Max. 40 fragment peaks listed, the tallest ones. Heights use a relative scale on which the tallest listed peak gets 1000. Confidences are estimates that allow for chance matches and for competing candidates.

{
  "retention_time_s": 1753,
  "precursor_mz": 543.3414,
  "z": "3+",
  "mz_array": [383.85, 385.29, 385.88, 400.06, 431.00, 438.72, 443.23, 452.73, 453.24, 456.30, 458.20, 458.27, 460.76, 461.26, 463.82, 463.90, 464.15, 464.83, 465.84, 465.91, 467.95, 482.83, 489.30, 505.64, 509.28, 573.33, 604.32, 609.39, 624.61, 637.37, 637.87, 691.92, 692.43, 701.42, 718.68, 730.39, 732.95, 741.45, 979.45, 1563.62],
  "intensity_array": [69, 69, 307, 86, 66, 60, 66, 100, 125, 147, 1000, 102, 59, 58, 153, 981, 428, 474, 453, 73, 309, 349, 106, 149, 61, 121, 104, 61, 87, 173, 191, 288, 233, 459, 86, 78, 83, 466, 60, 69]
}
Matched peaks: 489.30 = y5; 604.32 = y6 +D; 509.28 = y10²⁺; 573.33 = y11²⁺ +K; 637.37 = y12²⁺ +K; 701.42 = y13²⁺ +K; 467.95 = y13³⁺; 505.64 = y14³⁺ +L; 456.30 = b8²⁺; 691.92 = b13²⁺; 741.45 = b14²⁺ +V; 692.43 = y13-H2O²⁺; 732.95 = b14-NH3²⁺; 385.29 = int KKK; 637.87 = y12²⁺+i
What it could be:
* LLKKKKGDLDTAAVK [0.99]
Modified residues: none | Theoretical neutral mass: 1627.0032 Da | Explained intensity: 35% | Cleavages seen: 10 of 14 | Species: Homo sapiens | Precursor neutral mass: 1627.002 Da | Residues whose order the peaks leave open: K6-D8, T11-A13

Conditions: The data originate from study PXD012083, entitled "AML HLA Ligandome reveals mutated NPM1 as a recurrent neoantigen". The sample was taken from Homo sapiens. Sample details: material: peripheral blood mononuclear cells; clinical group: acute myeloid leukemia; extract: HLA-bound peptides (immunoprecipitation). A protease was not used on the sample before the peptides were measured. Fragmentation by CID.